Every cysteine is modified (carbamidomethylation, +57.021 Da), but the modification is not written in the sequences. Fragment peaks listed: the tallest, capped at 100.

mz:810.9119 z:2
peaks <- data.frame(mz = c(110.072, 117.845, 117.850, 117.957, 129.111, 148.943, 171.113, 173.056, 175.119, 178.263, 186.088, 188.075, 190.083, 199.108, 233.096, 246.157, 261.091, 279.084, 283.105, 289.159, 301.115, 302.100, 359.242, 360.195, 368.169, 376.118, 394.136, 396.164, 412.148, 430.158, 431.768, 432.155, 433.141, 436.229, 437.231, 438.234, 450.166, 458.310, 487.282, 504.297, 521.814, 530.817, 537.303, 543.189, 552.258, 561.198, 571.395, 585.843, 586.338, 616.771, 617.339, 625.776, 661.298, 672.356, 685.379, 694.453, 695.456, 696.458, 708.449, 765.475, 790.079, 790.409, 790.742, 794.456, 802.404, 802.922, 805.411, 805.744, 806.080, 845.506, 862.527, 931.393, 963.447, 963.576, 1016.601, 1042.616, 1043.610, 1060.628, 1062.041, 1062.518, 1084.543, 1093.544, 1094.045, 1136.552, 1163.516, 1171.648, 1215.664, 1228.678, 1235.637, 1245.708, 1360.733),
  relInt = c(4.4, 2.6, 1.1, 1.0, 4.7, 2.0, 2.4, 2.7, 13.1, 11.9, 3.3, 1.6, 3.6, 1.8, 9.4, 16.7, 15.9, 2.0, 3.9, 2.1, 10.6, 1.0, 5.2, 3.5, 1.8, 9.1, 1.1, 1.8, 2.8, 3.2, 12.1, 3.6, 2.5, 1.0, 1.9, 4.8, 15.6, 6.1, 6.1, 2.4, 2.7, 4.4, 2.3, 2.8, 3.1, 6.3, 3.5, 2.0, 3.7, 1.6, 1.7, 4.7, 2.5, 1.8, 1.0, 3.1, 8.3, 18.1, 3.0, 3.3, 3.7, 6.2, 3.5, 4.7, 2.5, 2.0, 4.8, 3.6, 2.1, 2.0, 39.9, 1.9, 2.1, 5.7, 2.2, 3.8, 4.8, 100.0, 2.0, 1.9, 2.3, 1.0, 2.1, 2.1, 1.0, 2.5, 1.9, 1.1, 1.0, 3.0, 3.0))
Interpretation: MEDGQPTPGHLVIAR
Confidence in the match: confident
Mods: none | Chemical formula: C69H113N21O22S | Theoretical neutral mass: 1619.8090 Da | Precursor error: +0.2 ppm | Cleavages seen: 13 of 14 | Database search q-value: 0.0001 | Observed mass: 1619.809 Da | Order taken from the database: M1-E2
Fragment matches:
110.072: imm(H)
171.113: internal PT-CO
173.056: internal DG
175.119: y1
186.088: internal GQ
199.108: internal PT
233.096: a2
246.157: y2
261.091: b2
301.115: internal DGQ
302.100: internal EDG
359.242: y3
376.118: b3
430.158: internal EDGQ
431.768: y8²⁺
433.141: b4
458.310: y4
504.297: internal PGHLV
521.814: y10-H2O²⁺
530.817: y10²⁺
543.189: b5-H2O
561.198: b5
571.395: y5
585.843: y11-H2O²⁺
586.338: y11-NH3²⁺
672.356: y13-NH3²⁺
708.449: y6
765.475: y7
802.404: precursor-NH3²⁺
845.506: y8-NH3
862.527: y8
963.576: y9
1042.616: y10-H2O
1043.610: y10-NH3
1060.628: y10
1163.516: b11
1228.678: y12-NH3
1245.708: y12
1360.733: y13

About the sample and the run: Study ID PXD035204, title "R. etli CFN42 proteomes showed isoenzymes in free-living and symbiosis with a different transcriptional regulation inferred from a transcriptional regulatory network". Sample origin: Rhizobium etli CFN 42. Experimental condition: strain: CFN42; material: free-living cells; setting: free-living culture; time: 6 h growth; medium: minimal medium with ammonium chloride and succinate. Digestion: trypsin. Instrument used: LTQ. Fragmentation used: HCD.